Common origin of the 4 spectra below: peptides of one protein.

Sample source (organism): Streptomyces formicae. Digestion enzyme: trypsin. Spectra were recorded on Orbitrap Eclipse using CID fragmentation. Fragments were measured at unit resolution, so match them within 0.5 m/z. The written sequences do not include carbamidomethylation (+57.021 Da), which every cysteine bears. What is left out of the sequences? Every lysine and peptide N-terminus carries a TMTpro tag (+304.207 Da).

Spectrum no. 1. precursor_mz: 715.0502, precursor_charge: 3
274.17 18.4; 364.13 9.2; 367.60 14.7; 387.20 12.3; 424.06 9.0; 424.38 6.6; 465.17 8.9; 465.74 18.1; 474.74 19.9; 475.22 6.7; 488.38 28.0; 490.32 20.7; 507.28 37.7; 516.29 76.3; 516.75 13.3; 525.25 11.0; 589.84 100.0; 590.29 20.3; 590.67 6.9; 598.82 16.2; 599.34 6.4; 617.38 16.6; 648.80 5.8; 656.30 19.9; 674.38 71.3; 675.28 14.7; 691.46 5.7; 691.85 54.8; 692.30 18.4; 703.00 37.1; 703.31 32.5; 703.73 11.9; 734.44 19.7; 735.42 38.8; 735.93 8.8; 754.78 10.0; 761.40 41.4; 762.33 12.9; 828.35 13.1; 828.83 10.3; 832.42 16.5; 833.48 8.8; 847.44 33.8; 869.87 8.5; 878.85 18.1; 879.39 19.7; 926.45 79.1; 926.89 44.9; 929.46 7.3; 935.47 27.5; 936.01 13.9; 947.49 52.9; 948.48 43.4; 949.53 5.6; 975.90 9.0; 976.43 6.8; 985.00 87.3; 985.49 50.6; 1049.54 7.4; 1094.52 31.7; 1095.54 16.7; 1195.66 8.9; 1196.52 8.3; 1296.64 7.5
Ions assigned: 274.17: y2, 387.20: y3, 488.38: y4, 617.38: y5, 674.38: y6, 761.40: y7, 832.42: y8, 947.49: y9, 1094.52: y10, 1195.66: y11, 1296.64: y12, 648.80: y12++, 490.32: b2, 734.44: b4, 847.44: b5, 424.38: b5++, 1049.54: b7, 691.85: b10++, 735.42: b11++, 828.35: b13++, 879.39: b14++, 935.47: b15++, 985.00: b16++, 929.46: y9-H2O, 926.45: b15-H2O++, 474.74: y9++ or b6++, 656.30: b9++ or y6-H2O, 675.28: y6 iso1, 762.33: y7 iso1, 833.48: y8 iso1, 1095.54: y10 iso1, 1196.52: y11 iso1
Rank 1: ANPFLTTFDASGETLVR [99%]

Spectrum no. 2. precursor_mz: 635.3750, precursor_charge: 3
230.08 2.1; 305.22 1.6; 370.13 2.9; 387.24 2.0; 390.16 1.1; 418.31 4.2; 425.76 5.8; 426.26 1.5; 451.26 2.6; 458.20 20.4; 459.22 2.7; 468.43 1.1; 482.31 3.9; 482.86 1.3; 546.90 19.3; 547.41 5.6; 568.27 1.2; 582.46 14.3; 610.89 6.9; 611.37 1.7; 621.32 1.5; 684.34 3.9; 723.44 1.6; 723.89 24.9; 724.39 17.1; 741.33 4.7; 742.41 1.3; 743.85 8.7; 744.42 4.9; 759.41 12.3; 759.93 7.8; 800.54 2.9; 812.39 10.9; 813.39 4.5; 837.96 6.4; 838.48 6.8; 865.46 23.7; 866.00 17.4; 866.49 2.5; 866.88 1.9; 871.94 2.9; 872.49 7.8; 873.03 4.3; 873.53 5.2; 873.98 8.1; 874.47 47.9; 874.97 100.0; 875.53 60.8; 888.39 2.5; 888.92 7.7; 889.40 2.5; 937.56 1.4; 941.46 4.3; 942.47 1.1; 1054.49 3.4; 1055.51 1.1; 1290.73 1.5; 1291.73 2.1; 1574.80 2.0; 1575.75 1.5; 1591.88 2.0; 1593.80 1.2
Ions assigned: 458.20: y4, 684.34: y6, 741.33: y7, 812.39: y8, 941.46: y9, 1054.49: y10, 743.85: y11++, 418.31: b1, 425.76: b2++, 482.31: b3++, 546.90: b4++, 582.46: b5++, 610.89: b6++, 723.89: b8++, 759.41: b9++, 865.46: b11++, 370.13: y3-NH3, 459.22: y4 iso1, 742.41: y7 iso1, 813.39: y8 iso1, 942.47: y9 iso1, 1055.51: y10 iso1
Rank 1: LKLEAGPEAPDR [99%]

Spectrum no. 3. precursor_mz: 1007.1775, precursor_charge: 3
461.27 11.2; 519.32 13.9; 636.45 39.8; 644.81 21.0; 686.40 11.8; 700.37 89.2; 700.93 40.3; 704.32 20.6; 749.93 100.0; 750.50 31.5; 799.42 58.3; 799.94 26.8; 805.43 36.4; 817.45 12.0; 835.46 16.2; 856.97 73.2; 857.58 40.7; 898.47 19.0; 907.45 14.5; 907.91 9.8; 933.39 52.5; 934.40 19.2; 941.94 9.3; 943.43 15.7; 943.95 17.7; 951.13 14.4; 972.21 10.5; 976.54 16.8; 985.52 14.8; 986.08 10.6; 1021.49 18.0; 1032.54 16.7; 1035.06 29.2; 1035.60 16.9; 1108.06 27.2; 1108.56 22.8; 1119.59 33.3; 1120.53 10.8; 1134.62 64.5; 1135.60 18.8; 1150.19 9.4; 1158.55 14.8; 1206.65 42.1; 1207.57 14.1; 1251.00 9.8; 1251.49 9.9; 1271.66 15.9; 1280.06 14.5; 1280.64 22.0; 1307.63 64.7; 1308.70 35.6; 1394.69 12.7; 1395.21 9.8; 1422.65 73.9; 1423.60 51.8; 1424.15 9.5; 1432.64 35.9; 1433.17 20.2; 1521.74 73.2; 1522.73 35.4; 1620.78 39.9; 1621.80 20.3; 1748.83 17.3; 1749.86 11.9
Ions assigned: 461.27: y5, 704.32: y7, 805.43: y8, 933.39: y9, 1032.54: y10, 1119.59: y11, 1206.65: y12, 1307.63: y13, 1422.65: y14, 1521.74: y15, 1620.78: y16, 1748.83: y17, 943.95: y18++, 1251.49: y23++, 519.32: b2, 835.46: b5, 1021.49: b6, 1134.62: b7, 1271.66: b8, 636.45: b8++, 700.37: b9++, 749.93: b10++, 799.42: b11++, 856.97: b12++, 907.45: b13++, 951.13: b14++, 1108.06: b17++, 1158.55: b18++, 1280.64: b20++, 1394.69: b23++, 686.40: y7-H2O, 817.45: b5-H2O, 898.47: b13-H2O++, 985.52: b15-H2O++, 1035.06: b16-H2O++, 934.40: y9 iso1, 1120.53: y11 iso1, 1135.60: b7 iso1, 1207.57: y12 iso1, 1423.60: y14 iso1, 1522.73: y15 iso1, 1621.80: y16 iso1, 1749.86: y17 iso1
Rank 1: VDNTTWLHQVVDTSSVQTGWSAAGR [99%]

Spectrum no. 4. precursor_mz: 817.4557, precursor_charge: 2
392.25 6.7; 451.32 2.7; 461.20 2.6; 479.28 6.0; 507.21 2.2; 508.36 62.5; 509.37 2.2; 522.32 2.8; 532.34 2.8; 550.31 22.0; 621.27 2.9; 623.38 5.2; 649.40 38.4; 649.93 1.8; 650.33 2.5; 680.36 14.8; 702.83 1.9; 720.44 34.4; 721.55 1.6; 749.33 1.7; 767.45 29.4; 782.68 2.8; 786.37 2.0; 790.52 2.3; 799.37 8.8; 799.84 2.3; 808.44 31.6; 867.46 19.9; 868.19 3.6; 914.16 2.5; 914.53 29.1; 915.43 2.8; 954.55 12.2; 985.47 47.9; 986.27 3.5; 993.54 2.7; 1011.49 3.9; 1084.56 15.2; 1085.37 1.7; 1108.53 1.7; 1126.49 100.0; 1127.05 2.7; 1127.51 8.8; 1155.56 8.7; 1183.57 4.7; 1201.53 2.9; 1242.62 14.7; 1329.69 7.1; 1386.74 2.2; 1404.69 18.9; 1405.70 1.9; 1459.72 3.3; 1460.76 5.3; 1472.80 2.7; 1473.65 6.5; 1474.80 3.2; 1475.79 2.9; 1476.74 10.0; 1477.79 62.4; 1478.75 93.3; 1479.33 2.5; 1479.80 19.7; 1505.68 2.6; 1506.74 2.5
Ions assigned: 508.36: y2, 623.38: y3, 680.36: y4, 767.45: y5, 914.53: y6, 985.47: y7, 1084.56: y8, 1155.56: y9, 1242.62: y10, 392.25: b1, 479.28: b2, 550.31: b3, 649.40: b4, 720.44: b5, 867.46: b6, 954.55: b7, 1011.49: b8, 1126.49: b9, 1183.57: b10, 749.33: y5-H2O, 461.20: b2-H2O, 532.34: b3-H2O, 993.54: b8-H2O, 1108.53: b9-H2O, 522.32: a3, 808.44: parent-H2O++, 509.37: y2 iso1, 721.55: b5 iso1, 915.43: y6 iso1, 1085.37: y8 iso1
Rank 1: SSAVAFSGDGK [99%]

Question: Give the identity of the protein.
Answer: Ig-like domain repeat protein (KY5_5117, A0A291QFC0).

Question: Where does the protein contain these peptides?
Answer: VDNTTWLHQVVDTSSVQTGWSAAGR (183-207), LKLEAGPEAPDR (208-219), ANPFLTTFDASGETLVR (231-247), SSAVAFSGDGK (309-319).

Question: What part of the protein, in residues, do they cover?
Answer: Sequence coverage: 65/599 residues, 11%.